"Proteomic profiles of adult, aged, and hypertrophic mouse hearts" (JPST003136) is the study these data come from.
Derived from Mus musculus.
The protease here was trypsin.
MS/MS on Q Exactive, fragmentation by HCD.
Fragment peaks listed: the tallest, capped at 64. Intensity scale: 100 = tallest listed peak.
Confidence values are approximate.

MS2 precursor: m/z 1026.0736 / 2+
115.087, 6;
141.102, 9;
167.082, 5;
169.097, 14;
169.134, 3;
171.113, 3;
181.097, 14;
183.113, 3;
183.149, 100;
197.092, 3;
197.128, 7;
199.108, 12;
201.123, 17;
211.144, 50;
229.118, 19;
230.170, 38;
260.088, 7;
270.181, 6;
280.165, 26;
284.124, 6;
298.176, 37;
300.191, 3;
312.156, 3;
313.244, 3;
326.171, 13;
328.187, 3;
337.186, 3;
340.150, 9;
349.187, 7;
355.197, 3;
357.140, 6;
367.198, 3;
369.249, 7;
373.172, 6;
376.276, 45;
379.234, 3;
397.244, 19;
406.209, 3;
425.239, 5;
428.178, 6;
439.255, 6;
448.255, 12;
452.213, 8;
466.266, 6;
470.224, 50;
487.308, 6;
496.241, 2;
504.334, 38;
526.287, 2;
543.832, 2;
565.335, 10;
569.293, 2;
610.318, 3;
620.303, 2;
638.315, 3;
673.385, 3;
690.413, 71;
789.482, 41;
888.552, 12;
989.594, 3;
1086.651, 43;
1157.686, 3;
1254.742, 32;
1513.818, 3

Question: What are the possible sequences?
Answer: LDVPISGDPAPTVVWQK(tmt)
Probability: 99%

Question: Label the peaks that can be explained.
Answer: 201.123 a2 | 229.118 b2 | 230.170 whole tag | 260.088 internal SGD | 280.165 internal PIS-H2O | 284.124 internal DPA | 298.176 internal PIS | 300.191 a3 | 312.156 internal DVP | 328.187 b3 | 355.197 internal PISG | 357.140 internal SGDP | 367.198 internal PAPT | 373.172 internal ISGD | 376.276 y1 | 397.244 a4 | 425.239 b4 | 466.266 internal PAPTV | 470.224 internal PISGD | 487.308 y2-NH3 | 504.334 y2 | 565.335 internal PAPTVV | 673.385 y3-NH3 | 690.413 y3 | 789.482 y4 | 888.552 y5 | 989.594 y6 | 1086.651 y7 | 1157.686 y8 | 1254.742 y9 | 1513.818 y12

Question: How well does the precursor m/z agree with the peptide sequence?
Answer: The computed m/z is 1026.0724; the error is therefore +1.2 ppm.

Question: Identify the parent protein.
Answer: Myosin-binding protein C, cardiac-type (Mybpc3, O70468), residues 665 to 681.

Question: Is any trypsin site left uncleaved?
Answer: No.

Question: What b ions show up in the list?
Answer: b2, b3 and b4.